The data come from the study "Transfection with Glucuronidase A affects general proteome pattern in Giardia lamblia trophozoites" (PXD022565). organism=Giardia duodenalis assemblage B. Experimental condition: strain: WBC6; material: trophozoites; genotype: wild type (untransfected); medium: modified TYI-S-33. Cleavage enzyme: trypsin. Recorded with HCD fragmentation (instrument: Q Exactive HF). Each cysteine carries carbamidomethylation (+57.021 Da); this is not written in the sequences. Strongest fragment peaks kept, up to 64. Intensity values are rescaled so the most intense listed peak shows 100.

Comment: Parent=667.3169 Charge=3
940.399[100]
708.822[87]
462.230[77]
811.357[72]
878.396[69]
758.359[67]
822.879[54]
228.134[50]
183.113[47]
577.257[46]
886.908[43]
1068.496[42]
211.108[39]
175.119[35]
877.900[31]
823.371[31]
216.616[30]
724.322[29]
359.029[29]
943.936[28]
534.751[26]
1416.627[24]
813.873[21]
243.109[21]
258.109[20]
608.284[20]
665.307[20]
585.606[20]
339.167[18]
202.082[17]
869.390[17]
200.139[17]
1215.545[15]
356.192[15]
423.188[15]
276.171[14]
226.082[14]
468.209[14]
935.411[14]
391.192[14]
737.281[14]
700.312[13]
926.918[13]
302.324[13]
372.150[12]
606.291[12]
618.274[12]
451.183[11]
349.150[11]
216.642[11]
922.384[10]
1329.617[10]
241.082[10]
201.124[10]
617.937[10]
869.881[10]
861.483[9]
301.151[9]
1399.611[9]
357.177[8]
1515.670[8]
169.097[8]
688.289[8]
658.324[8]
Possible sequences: {"LNQEVSNFKESFDASER": "secure"}
Molecular formula: C85H130N24O32
Calculated monoisotopic mass: 1998.9283 Da
Precursor error: +0.3 ppm
Explained intensity: 76%
From protein: Gamma giardin (QR46_3560, A0A132NQX6)
Residues: 208-224
Taxon: Giardia duodenalis
Observed mass: 1998.929 Da
Explained peaks: 175.12 [y1] | 200.14 [a2] | 202.08 [int SN] | 211.11 [b2-NH3] | 228.13 [b2] | 243.11 [int NQ] | 258.11 [int QE] | 276.17 [int FK] | 301.15 [int VSN] | 339.17 [b3-NH3] | 349.15 [int SNF] | 356.19 [b3] | 357.18 [int QEV] | 372.15 [int NQE] | 391.19 [y3] | 462.23 [y4] | 468.21 [b4-NH3] | 534.75 [y9++] | 577.26 [y5] | 608.28 [y10++] | 665.31 [y11++] | 700.31 [y12-NH3++] | 708.82 [y12++] | 724.32 [y6] | 758.36 [y13++] | 811.36 [y7] | 813.87 [y14-H2O++] | 822.88 [y14++] | 877.90 [y15-H2O++] | 878.40 [y15-NH3++] | 886.91 [y15++] | 922.38 [y8-H2O] | 935.41 [y16-NH3++] | 940.40 [y8] | 943.94 [y16++] | 1068.50 [y9] | 1329.62 [y11] | 1399.61 [y12-NH3] | 1416.63 [y12]